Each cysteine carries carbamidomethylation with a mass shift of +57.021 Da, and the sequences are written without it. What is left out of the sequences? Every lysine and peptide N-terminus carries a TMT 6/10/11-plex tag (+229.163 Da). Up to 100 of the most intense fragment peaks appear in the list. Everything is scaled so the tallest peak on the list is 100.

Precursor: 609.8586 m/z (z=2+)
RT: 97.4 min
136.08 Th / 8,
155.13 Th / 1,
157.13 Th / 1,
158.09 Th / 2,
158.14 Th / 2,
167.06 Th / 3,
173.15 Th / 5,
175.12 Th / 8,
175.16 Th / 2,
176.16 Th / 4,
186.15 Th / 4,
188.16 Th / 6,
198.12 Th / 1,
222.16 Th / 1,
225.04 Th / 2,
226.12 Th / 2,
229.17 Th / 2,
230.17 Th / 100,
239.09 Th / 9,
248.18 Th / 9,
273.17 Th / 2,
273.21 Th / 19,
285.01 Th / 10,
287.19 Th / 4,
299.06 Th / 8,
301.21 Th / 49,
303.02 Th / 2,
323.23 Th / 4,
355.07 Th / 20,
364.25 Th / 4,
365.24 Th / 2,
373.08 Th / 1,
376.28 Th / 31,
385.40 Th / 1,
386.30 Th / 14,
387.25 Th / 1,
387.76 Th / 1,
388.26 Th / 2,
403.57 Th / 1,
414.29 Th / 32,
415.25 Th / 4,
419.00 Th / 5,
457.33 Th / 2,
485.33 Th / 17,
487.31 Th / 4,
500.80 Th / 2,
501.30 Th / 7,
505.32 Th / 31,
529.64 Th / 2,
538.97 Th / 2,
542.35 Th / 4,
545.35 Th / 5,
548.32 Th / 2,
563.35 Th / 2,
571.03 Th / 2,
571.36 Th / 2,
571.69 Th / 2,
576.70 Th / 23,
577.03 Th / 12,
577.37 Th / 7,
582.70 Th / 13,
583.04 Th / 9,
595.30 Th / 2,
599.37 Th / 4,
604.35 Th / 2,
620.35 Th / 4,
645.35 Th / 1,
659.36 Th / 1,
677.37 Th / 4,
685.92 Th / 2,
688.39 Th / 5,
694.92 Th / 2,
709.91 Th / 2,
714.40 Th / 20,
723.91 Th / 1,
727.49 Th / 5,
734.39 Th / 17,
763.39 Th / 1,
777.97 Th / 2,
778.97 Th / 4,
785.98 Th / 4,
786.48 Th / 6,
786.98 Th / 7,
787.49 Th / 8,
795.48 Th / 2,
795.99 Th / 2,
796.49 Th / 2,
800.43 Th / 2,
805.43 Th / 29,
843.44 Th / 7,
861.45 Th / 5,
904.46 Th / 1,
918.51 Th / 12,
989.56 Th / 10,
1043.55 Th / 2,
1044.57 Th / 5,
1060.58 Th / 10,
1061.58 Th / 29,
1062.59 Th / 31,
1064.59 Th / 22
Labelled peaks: y1 = 376.28 | y2 = 505.32 | y3 = 620.35 | y4 = 677.37 | y5 = 734.39 | y6 = 805.43 | y7 = 918.51 | b1 = 301.21 | b2 = 414.29 | b3 = 485.33 | b4 = 542.35 | b5 = 599.37 | b6 = 714.40 | b7 = 843.44 | y2-H2O = 487.31 | y4-H2O = 659.36 | a1 = 273.21 | a2 = 386.30 | a3 = 457.33 | cleaved tag = 230.17
Shortlist:
  AIAGGDEK, very strong
Modified residues: only the fixed ones
Precursor neutral mass: 1217.703 Da

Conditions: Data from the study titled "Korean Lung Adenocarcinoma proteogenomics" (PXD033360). Organism of origin: Homo sapiens. Experimental condition: material: lung tissue; clinical group: never-smoker lung adenocarcinoma without EGFR or ALK alteration; extract: tryptic peptides, high-pH reversed-phase fraction, global proteome; fraction: 10. The digestion used trypsin. The instrument was Q Exactive, and the fragmentation method was HCD.